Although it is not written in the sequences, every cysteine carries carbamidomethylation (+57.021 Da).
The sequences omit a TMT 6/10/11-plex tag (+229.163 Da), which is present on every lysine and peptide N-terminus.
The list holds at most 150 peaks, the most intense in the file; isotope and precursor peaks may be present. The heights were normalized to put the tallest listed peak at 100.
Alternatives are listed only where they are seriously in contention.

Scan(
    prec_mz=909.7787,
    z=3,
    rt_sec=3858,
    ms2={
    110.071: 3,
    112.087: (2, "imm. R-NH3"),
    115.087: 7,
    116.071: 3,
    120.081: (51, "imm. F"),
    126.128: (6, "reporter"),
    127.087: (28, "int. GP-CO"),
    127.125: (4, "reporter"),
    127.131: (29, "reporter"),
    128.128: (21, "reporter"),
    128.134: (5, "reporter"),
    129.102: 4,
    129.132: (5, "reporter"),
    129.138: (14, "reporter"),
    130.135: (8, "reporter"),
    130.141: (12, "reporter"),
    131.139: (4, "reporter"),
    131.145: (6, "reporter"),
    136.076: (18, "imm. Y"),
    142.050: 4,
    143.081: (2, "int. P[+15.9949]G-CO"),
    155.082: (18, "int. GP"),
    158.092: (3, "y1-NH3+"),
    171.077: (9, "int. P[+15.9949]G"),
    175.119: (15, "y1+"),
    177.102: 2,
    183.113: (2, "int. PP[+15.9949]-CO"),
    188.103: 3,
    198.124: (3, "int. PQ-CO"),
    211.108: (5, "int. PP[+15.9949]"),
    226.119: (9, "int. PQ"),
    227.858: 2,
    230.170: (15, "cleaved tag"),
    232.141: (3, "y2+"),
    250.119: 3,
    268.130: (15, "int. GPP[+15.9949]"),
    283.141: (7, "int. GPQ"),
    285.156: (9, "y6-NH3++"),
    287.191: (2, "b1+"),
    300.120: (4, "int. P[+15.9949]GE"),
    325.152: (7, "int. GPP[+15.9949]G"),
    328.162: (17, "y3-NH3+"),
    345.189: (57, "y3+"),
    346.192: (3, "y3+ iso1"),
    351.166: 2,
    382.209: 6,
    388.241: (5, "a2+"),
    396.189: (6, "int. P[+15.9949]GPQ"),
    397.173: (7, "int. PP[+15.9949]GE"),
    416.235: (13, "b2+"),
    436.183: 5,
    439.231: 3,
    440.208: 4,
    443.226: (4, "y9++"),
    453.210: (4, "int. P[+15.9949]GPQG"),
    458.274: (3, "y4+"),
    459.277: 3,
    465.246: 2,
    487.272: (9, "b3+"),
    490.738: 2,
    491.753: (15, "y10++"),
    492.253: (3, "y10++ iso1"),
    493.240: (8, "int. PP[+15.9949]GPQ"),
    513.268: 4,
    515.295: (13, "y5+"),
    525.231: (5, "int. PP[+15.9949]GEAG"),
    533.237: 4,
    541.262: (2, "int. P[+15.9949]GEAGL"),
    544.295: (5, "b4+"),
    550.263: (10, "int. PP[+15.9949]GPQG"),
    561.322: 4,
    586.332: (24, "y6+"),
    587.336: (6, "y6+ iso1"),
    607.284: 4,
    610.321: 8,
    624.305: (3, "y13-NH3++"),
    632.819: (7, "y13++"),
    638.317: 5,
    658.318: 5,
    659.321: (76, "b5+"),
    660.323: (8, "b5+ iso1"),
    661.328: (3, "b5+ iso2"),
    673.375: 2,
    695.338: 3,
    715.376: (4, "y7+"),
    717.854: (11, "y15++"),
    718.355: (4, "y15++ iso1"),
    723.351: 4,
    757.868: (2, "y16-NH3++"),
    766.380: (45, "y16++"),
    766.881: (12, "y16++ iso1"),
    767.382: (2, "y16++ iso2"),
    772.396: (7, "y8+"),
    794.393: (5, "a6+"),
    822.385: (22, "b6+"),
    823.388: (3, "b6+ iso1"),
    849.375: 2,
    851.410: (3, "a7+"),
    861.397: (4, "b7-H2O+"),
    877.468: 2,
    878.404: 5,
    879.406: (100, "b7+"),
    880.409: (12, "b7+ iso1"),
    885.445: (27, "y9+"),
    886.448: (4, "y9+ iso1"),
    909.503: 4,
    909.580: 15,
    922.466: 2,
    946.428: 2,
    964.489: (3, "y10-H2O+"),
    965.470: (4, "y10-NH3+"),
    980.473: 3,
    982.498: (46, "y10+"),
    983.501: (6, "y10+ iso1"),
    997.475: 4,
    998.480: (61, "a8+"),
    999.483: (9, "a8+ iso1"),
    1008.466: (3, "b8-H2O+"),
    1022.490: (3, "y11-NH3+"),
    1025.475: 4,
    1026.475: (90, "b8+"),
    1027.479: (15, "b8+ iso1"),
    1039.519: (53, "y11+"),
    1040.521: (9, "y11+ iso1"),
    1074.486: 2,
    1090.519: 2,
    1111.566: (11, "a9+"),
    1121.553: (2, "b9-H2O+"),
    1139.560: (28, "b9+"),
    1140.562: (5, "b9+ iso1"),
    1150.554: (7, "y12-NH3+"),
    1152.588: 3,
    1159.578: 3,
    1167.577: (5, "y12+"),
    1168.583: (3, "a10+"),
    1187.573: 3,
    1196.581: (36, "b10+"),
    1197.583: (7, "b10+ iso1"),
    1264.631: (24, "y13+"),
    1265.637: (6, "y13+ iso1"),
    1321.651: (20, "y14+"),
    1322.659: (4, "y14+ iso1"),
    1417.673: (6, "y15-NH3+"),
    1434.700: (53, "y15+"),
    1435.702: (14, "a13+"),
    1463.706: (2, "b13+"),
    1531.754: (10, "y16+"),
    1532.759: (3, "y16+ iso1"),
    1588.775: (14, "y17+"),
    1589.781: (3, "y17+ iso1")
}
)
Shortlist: {"GEAGDYGFIGPP[+15.9949]GPQGPP[+15.9949]GEAGLP[+15.9949]GR": "fairly confident"}
PTMs: oxidation on P12, oxidation on P18 and oxidation on P24
Calculated mass: 2726.3139 Da
Precursor error: +0.1 ppm
Share of listed intensity explained: 91%

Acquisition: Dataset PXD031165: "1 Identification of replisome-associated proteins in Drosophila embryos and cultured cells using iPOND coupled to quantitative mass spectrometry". The sample was sourced from Drosophila melanogaster. Protease: trypsin. Fragmented using HCD.